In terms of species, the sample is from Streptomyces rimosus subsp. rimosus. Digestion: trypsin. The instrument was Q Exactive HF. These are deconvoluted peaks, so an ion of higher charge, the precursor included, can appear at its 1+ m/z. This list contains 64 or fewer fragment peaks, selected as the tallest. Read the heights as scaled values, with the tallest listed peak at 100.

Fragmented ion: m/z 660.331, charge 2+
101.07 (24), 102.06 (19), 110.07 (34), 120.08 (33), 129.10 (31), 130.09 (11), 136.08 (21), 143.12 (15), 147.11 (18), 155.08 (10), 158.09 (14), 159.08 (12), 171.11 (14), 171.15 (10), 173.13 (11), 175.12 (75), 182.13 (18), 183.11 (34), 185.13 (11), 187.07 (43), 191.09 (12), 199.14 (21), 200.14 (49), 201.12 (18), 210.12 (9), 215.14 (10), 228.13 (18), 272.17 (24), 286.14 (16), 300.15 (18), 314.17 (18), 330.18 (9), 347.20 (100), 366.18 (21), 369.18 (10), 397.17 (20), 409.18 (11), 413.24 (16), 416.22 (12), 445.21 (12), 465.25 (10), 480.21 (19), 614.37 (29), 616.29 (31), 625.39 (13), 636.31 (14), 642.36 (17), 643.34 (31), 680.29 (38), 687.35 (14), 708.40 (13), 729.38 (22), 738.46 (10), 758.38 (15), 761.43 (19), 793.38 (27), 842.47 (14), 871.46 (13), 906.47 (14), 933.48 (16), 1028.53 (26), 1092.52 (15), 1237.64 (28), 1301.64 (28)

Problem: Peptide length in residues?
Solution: Residue count: 13.

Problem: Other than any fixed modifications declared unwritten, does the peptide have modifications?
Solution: The answer is no.

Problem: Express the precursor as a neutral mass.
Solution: 1318.647 Da, from (m/z − 1.00728) × 2.

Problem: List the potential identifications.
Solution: LGDTGDFGTLAPR
Probability correct: 95%
Competing matches: none close

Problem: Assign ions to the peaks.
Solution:
- 120.08: imm. F
- 143.12: a2
- 158.09: y1-NH3
- 171.11: b2
- 175.12: y1
- 272.17: y2
- 286.14: b3
- 369.18: b4-H2O
- 614.37: y6
- 761.43: y7
- 933.48: y9
Likely co-fragmented peptide: QVGELIAEAM[+15.9949]DK (2+, m/z 660.33): y1 147.11, b2 228.13, y3 409.18, y4 480.21, y6 680.29, y7 793.38, y8 906.47, y10 1092.52